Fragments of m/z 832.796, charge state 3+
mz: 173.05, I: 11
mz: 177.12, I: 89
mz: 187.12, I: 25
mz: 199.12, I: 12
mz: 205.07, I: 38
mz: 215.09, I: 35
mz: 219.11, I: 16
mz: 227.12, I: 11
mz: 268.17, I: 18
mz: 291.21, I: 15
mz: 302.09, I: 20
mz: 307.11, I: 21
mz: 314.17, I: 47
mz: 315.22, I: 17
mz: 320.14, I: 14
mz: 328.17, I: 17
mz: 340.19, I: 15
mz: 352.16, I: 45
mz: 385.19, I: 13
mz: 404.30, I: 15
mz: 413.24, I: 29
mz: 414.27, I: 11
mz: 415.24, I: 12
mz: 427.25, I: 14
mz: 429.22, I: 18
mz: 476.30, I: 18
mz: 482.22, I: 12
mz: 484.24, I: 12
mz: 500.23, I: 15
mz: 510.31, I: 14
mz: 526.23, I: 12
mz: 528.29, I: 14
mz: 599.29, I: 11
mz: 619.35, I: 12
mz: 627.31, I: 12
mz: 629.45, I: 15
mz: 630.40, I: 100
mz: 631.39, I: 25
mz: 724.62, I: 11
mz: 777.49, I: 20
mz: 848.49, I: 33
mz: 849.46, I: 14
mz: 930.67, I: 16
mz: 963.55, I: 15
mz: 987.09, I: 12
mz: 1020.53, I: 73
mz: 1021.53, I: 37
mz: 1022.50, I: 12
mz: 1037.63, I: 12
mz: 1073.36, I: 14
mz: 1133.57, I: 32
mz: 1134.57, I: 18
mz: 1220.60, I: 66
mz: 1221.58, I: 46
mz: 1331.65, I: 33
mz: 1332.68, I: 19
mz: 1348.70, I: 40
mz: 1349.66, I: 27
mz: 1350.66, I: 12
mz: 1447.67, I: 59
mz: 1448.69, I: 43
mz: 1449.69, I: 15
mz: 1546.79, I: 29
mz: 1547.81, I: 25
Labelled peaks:
y_2 291.21
y_3 404.30
y_5 630.40
y_6 777.49
y_7 848.49
y_8 963.55
y_8++ 482.22
y_9 1020.53
y_10 1133.57
y_11 1220.60
y_12 1348.70
y_13 1447.67
y_13++ 724.62
y_14 1546.79
y_17++ 930.67
y_18++ 987.09
y_19++ 1037.63
y_20++ 1073.36
b_2 205.07
b_3 352.16
b_2-H2O 187.12
b_6-H2O 619.35
a_2 177.12
y_5 isotope 631.39
y_7 isotope 849.46
y_9 isotope 1021.53
y_10 isotope 1134.57
y_11 isotope 1221.58
y_12 isotope 1349.66
y_13 isotope 1448.69
y_14 isotope 1547.81
Shortlist:
1) GFFATLVDVVVQSLGDAFPELK(+8)K(+8), probability 99%
Modified residues: a heavy SILAC label on K22 and a heavy SILAC label on K23
Formula: C105[13C]12H182N22[15N]4O33
Theoretical neutral mass: 2495.3647 Da
Measured neutral mass: 2495.366 Da
Order not shown by the fragments: G1-F2, V7-V9, P19-E20

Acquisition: The sample derives from Homo sapiens. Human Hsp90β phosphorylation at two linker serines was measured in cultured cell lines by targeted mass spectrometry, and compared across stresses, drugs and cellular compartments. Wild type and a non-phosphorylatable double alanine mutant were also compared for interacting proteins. The mass spectrometer was Orbitrap Fusion. Fragments were measured at unit resolution, so match them within 0.5 m/z.